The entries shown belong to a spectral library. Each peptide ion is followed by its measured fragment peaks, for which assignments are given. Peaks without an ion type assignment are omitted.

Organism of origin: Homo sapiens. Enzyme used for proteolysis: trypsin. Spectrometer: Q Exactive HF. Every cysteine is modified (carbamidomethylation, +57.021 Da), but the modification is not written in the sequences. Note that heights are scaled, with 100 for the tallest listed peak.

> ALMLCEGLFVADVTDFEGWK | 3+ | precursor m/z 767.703
- 882.396,100 = y7
- 390.216,59 = y3
- 157.133,47 = a2
- 1167.528,45 = y10
- 185.129,45 = b2
- 666.334,44 = y5
- 1096.484,42 = y9
- 781.343,42 = y6
- 147.113,37 = y1
- 981.463,30 = y8
- 316.173,30 = b3
- 888.420,29 = b8
- 775.354,28 = b7
- 159.091,27 = imm(W)
- 519.250,26 = y4
- 347.100,26 = int. CEG
- 333.193,21 = y2
- 219.150,21 = int. FV-28
- 286.140,20 = int. VAD
- 460.188,17 = int. LCEG
- 1035.508,16 = b9
- 143.118,14 = int. GL-28
- 171.114,14 = int. GL
- 334.141,13 = int. FEG
- 277.116,12 = int. FE
- 247.145,12 = int. FV
- 290.082,11 = int. CE
- 187.072,11 = int. EG
- 501.241,10 = y4-18
Match probability: 0.99